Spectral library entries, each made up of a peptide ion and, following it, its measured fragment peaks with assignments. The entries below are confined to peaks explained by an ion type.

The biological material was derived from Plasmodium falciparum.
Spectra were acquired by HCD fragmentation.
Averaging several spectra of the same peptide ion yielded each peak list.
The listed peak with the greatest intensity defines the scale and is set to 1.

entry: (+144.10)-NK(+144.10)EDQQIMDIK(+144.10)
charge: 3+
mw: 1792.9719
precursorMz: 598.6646
mz: [145.11,291.21,330.70,388.21,404.30,452.24,488.22,507.76,516.27,519.33,572.81,592.99,650.37,695.85,763.45,775.42,903.48]
relInt: [0.12,0.48,0.08,0.74,1.00,0.26,0.12,0.06,0.88,0.33,0.15,0.21,0.44,0.08,0.12,0.15,0.08]
ann: ["cleaved tag","y1","b3++","b4++","y2","b5++","internal-QIMD","b6-NH3++","b6++","y3","b7++","p-NH3+++","y4","b9++","y5","b4","b5"]
Confidence: 99%